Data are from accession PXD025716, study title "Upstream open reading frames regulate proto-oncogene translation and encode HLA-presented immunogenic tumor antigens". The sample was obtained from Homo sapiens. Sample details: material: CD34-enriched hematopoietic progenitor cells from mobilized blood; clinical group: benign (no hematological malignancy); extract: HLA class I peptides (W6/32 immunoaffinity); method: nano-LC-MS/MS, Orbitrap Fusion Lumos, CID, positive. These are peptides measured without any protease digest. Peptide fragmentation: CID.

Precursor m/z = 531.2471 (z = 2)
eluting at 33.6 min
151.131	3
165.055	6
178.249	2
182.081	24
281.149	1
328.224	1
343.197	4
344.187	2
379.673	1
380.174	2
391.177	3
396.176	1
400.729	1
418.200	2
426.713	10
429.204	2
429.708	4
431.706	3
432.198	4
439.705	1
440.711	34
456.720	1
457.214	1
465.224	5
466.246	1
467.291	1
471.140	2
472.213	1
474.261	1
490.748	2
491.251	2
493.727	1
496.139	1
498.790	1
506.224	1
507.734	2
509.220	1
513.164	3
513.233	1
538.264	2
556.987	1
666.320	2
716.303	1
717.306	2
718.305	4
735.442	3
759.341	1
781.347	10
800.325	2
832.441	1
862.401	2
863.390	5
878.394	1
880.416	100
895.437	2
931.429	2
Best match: IHATDQDVY, probability 0.70 or QPSPQQDVY, probability 0.15
Another sequence also explains some of the peaks.
Annotation (best match): 182.081 = y_1; 281.149 = y_2; 396.176 = y_3; 538.264 = b_5; 666.320 = b_6; 781.347 = b_7; 391.177 = b_7^2+; 880.416 = b_8; 440.711 = b_8^2+; 506.224 = y_4-H2O; 862.401 = b_8-H2O; 863.390 = b_8-NH3; 431.706 = b_8-H2O^2+; 432.198 = b_8-NH3^2+